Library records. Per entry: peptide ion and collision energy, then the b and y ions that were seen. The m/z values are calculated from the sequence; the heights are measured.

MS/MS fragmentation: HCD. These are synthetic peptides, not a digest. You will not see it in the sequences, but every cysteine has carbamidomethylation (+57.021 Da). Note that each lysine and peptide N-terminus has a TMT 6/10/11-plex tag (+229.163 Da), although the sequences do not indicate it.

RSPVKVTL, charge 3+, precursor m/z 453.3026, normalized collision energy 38
(513.845 100) b5^2
(233.150 72) y2
(193.639 53) b1^2
(237.155 46) b2^2
(132.102 45) y1
(689.476 32) y4
(443.302 31) y6^2
(669.424 28) b4
(563.379 26) b6^2
(885.597 25) y6
(335.216 16) b4^2
(972.629 10) y7
(613.903 9) b7^2

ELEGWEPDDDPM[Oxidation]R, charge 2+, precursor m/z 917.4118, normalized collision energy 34
(419.207 100) y3
(973.483 48) b6
(359.213 45) b1
(601.339 43) b3
(1415.616 33) b10
(175.119 29) y1
(472.297 24) b2
(658.361 24) b4
(844.440 24) b5
(534.234 12) y4
(1185.562 12) b8
(1300.589 12) b9
(861.341 7) y7
(649.261 5) y5

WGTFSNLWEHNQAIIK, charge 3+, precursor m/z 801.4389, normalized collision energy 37
(376.276 100) y1
(489.360 95) y2
(922.462 92) b6
(1035.546 73) b7
(673.481 62) y4
(602.444 59) y3
(915.582 46) y6
(1350.668 38) b9
(1221.625 30) b8
(574.319 24) b3
(721.387 24) b4
(808.419 22) b5
(416.250 16) b1
(526.824 16) y7^2
(744.367 16) b10^2
(865.418 16) b12^2
(900.936 14) b13^2
(1052.641 14) y7
(473.271 8) b2
(1181.684 8) y8
(957.478 3) b14^2
(1367.763 3) y9

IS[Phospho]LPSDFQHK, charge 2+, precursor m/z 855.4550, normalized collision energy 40
(376.276 100) y1
(513.335 87) y2
(343.254 56) b1
(788.462 43) y4
(1087.573 42) y7
(641.393 14) y3
(990.521 9) y6
(903.489 7) y5
(1200.657 7) y8
(510.253 5) b2
(544.290 4) y7^2
(922.448 3) b6